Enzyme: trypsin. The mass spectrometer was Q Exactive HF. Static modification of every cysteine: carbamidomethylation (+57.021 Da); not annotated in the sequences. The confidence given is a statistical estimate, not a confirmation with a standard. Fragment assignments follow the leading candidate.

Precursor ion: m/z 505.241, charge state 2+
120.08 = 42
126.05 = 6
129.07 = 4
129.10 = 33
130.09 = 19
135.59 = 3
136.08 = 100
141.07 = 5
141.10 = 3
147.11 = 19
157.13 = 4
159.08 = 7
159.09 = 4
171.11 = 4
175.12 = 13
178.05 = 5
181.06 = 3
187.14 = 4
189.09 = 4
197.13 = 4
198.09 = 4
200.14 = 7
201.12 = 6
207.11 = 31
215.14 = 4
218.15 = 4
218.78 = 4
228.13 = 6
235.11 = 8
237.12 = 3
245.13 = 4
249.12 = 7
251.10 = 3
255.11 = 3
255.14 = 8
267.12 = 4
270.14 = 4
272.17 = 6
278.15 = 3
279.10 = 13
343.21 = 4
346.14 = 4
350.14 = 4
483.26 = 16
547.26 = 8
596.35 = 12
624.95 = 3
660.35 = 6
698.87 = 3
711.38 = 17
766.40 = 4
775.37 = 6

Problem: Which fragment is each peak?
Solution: 175.12: y1+, 272.17: y2+, 343.21: y3+, 547.26: y5+, 660.35: y6+, 775.37: y7+, 235.11: b2+, 350.14: b3+, 255.14: y2-NH3+, 483.26: y5-CH4SO+, 596.35: y6-CH4SO+, 207.11: a2+, 136.08: imm. Y

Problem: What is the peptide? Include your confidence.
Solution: AYDLGM[Oxidation]APR, probability 99%

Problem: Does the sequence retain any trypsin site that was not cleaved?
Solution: Zero.